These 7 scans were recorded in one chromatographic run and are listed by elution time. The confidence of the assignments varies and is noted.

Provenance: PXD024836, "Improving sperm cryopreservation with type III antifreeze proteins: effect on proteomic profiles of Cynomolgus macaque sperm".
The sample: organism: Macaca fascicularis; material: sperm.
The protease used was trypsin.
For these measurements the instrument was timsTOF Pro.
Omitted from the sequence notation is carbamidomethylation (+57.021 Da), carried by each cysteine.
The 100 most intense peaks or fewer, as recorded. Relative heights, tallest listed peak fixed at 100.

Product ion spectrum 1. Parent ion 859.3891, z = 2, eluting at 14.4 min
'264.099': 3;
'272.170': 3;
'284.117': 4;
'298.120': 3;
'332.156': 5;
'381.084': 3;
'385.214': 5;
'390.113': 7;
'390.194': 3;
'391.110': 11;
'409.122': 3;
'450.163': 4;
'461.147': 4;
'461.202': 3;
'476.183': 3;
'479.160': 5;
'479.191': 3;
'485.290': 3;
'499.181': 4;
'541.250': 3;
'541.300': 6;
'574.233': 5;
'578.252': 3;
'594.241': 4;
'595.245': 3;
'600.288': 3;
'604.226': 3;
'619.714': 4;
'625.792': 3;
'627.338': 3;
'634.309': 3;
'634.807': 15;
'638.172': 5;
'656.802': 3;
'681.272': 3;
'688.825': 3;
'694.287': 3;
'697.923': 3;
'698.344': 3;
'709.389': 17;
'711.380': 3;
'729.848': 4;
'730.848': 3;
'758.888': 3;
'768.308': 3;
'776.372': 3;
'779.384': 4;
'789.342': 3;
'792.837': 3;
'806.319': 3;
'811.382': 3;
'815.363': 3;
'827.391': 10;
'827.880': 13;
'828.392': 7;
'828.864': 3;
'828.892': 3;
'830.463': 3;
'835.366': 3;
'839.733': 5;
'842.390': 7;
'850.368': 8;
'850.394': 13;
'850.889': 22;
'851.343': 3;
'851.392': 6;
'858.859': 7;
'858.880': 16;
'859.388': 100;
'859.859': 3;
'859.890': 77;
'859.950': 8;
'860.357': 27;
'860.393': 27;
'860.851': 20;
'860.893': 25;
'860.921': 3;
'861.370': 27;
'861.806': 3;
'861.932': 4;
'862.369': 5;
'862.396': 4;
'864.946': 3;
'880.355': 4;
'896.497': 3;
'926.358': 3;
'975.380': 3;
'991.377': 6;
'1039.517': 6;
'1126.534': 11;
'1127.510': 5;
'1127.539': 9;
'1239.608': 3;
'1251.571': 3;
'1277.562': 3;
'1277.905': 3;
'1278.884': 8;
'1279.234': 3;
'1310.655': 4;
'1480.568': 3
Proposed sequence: EMM(ox)ALSDNTPAGVTHK
How sure: medium
Competing matches: EM(ox)MALSDNTPAGVTHK (very low)
Fragment ions (first sequence):
- y3, 385.214
- b3-H2O, 390.113
- b4-H2O, 461.147
- b4, 479.160
- y5, 541.300
- b5-H2O, 574.233
- y7, 709.389
- parent-CH4SO(2+), 827.391
- parent-H2O(2+), 850.394
- parent-NH3(2+), 850.889
- parent-NH3(2+) isotope, 851.392
- parent(2+), 859.388
- parent(2+) isotope, 859.890
- parent(2+) 2nd isotope, 860.393
- parent(2+) 3rd isotope, 860.893
- b9-H2O, 991.377
- y10, 1039.517
- y11, 1126.534
- y11 isotope, 1127.539
- y12, 1239.608
- y13, 1310.655

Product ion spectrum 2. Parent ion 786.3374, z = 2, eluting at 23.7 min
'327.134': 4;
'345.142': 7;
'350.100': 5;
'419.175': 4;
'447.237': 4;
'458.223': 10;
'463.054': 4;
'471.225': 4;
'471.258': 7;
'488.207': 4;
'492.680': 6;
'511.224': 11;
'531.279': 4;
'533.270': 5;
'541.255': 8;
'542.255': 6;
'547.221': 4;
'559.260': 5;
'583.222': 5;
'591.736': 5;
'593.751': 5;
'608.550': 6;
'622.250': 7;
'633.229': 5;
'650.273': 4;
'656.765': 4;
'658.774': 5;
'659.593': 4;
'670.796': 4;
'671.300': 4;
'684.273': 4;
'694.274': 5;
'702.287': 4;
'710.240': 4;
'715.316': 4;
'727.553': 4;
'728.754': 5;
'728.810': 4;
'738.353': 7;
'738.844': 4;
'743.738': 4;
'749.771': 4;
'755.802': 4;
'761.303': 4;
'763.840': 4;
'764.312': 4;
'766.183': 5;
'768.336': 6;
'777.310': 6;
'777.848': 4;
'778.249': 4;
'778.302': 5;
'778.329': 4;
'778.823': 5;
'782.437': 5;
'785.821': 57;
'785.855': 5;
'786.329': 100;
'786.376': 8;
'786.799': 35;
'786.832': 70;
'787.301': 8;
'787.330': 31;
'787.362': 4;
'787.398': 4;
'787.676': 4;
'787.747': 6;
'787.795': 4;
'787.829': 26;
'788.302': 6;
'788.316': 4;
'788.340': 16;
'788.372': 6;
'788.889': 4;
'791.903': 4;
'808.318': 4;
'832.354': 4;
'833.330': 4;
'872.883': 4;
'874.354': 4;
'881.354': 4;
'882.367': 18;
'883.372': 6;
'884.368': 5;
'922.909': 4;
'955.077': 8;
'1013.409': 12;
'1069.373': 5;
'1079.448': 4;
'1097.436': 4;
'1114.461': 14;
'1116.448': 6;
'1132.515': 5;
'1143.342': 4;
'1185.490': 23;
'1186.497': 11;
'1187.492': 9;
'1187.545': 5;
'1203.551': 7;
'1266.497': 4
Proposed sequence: TGDIATMNEQGFCK
How sure: fairly high
Fragment ions:
- b5, 458.223
- y4, 511.224
- b6-H2O, 541.255
- b6-H2O isotope, 542.255
- b6, 559.260
- y5-NH3, 622.250
- y6, 768.336
- y7, 882.367
- y7 isotope, 883.372
- y7 2nd isotope, 884.368
- y8, 1013.409
- y9-NH3, 1097.436
- y9, 1114.461
- y10, 1185.490
- y10 isotope, 1186.497
- y10 2nd isotope, 1187.492

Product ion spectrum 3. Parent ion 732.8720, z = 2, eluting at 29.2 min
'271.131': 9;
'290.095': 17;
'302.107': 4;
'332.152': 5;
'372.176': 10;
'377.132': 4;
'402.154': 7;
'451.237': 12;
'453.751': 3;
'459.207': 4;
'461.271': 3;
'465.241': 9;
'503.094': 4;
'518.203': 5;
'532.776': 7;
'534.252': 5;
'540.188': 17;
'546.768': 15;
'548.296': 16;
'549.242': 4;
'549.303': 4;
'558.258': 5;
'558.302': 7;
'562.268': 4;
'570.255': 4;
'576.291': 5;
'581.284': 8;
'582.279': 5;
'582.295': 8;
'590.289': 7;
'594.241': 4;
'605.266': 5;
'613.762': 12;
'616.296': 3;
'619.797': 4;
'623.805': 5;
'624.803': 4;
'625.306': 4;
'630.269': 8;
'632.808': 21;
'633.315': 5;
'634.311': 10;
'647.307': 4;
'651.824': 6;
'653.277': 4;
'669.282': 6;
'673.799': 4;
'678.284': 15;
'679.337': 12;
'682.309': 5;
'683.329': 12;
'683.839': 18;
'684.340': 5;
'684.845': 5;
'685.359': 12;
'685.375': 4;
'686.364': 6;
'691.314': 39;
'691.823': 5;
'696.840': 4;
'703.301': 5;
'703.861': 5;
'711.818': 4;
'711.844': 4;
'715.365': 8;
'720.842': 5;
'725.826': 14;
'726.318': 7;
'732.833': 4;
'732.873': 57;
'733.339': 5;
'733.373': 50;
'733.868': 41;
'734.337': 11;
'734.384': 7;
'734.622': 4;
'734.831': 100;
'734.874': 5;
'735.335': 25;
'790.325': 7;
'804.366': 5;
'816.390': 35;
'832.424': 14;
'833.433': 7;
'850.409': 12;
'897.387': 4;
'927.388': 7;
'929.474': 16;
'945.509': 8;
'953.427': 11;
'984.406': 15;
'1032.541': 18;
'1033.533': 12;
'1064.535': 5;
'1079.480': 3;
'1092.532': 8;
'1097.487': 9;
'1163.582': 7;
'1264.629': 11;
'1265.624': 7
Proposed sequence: VTTMSLFHSNLSK
How sure: fairly high
Fragment ions:
- y4, 461.271
- y5, 548.296
- y5 isotope, 549.303
- y10(2+), 582.295
- y6, 685.359
- y6 isotope, 686.364
- parent(2+), 732.873
- parent(2+) isotope, 733.373
- parent(2+) 2nd isotope, 733.868
- y7, 832.424
- y7 isotope, 833.433
- y8, 945.509
- y9, 1032.541
- y10, 1163.582
- y11, 1264.629
- y11 isotope, 1265.624

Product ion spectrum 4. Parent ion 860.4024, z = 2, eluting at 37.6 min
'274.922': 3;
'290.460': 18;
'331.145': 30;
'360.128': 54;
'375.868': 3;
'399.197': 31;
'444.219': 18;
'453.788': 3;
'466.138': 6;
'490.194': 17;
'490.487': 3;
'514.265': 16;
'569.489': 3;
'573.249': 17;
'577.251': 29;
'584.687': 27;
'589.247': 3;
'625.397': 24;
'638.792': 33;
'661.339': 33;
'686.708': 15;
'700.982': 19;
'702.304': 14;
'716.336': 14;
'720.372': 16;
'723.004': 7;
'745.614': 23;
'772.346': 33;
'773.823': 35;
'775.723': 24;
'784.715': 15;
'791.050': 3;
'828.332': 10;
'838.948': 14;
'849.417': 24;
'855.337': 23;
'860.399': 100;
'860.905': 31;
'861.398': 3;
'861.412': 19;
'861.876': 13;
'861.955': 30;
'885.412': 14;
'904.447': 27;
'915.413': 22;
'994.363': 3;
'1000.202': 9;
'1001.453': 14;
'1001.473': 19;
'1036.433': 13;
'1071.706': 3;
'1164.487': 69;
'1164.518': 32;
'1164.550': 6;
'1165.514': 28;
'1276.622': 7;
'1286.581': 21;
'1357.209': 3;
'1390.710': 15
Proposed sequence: CAVILYDIAQCEHK
How sure: fairly high
Fragment ions:
- b3, 331.145
- b4, 444.219
- y4, 573.249
- y10(2+), 638.792
- b6, 720.372
- y6, 772.346
- y7, 885.412
- y10, 1276.622

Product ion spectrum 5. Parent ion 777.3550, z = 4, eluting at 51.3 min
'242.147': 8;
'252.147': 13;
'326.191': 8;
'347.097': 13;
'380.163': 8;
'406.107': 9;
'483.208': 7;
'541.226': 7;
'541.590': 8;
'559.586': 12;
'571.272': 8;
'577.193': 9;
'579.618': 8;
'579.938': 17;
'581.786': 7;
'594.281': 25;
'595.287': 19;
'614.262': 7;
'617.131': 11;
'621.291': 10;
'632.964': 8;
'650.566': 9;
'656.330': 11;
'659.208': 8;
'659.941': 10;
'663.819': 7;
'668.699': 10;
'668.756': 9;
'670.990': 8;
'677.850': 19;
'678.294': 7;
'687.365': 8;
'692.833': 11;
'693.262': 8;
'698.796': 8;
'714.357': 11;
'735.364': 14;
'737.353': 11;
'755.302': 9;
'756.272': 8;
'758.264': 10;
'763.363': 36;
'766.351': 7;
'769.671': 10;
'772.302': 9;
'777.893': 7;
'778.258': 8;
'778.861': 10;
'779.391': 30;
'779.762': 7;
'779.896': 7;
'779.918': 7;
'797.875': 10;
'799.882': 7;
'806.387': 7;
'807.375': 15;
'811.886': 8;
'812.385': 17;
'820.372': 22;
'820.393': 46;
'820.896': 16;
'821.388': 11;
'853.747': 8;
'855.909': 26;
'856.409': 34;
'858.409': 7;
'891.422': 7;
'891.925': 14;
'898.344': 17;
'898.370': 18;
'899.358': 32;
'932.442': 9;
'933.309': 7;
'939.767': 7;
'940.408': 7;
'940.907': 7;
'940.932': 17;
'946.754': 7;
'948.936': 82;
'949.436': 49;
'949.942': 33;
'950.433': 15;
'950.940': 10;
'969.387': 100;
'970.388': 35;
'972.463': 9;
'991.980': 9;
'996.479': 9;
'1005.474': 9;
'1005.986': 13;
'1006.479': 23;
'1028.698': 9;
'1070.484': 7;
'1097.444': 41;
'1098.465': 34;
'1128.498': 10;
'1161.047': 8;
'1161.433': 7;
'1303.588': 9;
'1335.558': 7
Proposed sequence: HIDIDPNNAHILDGNAADLQAECDAFEK
How sure: fairly high
Fragment ions:
- int. CDA, 347.097
- b5, 594.281
- b5 isotope, 595.287
- b18(3+), 632.964
- y12(2+), 698.796
- b14(2+), 763.363
- b15-NH3(2+), 811.886
- b15(2+), 820.393
- b15(2+) isotope, 820.896
- b16(2+), 855.909
- b16(2+) isotope, 856.409
- b17(2+), 891.422
- b17(2+) isotope, 891.925
- y7, 898.370
- b18-NH3(2+), 940.408
- b18-NH3(2+) isotope, 940.907
- b18(2+), 948.936
- b18(2+) isotope, 949.436
- b18(2+) 2nd isotope, 949.942
- y8, 969.387
- y8 isotope, 970.388
- b9-H2O, 972.463
- b19-H2O(2+), 996.479
- b19(2+), 1005.474
- y9, 1097.444
- b22-NH3(2+), 1161.047

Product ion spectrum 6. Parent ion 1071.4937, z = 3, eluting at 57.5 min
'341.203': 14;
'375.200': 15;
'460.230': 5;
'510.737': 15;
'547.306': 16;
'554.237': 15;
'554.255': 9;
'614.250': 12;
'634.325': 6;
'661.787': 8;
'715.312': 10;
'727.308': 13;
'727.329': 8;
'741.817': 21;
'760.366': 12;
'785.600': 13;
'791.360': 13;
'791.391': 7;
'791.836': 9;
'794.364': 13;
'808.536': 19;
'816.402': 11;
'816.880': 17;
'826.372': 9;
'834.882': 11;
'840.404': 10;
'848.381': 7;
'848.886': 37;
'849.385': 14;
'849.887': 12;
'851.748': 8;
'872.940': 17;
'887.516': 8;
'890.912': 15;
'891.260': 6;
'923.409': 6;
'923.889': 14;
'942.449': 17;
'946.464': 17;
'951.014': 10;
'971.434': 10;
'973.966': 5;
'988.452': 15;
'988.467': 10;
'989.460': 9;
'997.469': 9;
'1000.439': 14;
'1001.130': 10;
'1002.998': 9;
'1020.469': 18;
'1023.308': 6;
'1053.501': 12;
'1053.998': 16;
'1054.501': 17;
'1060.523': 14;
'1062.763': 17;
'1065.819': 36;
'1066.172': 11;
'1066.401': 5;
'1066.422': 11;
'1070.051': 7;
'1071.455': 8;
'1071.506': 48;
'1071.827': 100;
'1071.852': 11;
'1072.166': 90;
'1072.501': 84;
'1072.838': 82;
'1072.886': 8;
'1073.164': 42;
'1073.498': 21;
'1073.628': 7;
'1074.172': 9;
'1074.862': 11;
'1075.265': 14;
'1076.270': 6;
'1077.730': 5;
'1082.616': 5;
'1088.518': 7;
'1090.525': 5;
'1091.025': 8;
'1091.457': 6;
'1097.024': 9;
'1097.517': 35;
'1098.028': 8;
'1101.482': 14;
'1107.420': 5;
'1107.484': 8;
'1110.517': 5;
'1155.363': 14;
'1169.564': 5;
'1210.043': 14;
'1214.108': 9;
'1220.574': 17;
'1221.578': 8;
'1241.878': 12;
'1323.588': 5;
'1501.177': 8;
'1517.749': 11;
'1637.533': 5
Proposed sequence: TLPDKGEEACGYFLNPSLLSPECSPTTTK
How sure: fairly high
Fragment ions:
- int. FLN, 375.200
- y9(2+), 510.737
- y5, 547.306
- y10(2+), 554.255
- y6, 634.325
- b14(2+), 791.360
- y7, 794.364
- y15(2+), 816.402
- b15(2+), 848.381
- y16(2+), 872.940
- y8, 923.409
- y17(2+), 946.464
- b18-NH3(2+), 988.452
- y9, 1020.469
- b19(2+), 1053.501
- b19(2+) isotope, 1053.998
- b19(2+) 2nd isotope, 1054.501
- parent-NH3(3+), 1065.819
- parent(3+), 1071.506
- b20-NH3(2+), 1088.518
- b20(2+), 1097.024
- b10, 1101.482
- y10, 1107.484
- y11, 1220.574
- y11 isotope, 1221.578
- y14, 1517.749

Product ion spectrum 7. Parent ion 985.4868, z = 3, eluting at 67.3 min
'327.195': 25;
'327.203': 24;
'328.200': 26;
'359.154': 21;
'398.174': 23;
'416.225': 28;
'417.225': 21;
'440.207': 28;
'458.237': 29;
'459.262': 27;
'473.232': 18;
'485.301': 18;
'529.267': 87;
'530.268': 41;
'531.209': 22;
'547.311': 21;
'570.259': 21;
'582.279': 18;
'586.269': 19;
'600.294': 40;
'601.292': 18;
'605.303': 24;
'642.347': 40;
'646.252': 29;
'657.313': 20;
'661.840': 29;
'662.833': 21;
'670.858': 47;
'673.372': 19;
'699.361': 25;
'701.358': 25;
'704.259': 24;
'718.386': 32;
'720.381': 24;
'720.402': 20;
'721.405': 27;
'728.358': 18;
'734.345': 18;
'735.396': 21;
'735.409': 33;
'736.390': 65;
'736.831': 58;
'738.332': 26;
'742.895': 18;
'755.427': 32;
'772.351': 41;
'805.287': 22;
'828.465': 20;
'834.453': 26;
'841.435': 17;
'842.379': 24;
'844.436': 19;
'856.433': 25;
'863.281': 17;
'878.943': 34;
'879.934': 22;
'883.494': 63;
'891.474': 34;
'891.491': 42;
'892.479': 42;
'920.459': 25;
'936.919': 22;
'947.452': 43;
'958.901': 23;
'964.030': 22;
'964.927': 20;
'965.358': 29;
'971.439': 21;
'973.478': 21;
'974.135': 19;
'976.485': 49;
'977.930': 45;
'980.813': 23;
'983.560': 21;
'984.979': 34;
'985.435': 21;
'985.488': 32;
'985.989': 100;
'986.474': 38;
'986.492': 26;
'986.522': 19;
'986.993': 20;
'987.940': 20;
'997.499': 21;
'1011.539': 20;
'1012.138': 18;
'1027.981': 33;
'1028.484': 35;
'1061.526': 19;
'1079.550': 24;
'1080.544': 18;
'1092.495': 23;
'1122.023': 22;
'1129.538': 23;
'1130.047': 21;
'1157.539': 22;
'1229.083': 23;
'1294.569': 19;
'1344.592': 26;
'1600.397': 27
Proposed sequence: LAGEGATVAACDLDGAAAQETVQLLGGPGNK
How sure: fairly high
Fragment ions:
- y6, 529.267
- y6 isotope, 530.268
- b7-H2O, 582.279
- b7, 600.294
- b7 isotope, 601.292
- y7, 642.347
- y13(2+), 670.858
- b8, 699.361
- y8, 755.427
- b10, 841.435
- y9, 883.494
- parent(3+), 985.488
- b14, 1344.592
Likely also present: NVIMFLGDGMGVSTVTATR/2 at m/z 984.99, with b4 458.237, b5 605.303, b6 718.386, y7 735.396, y11 1079.550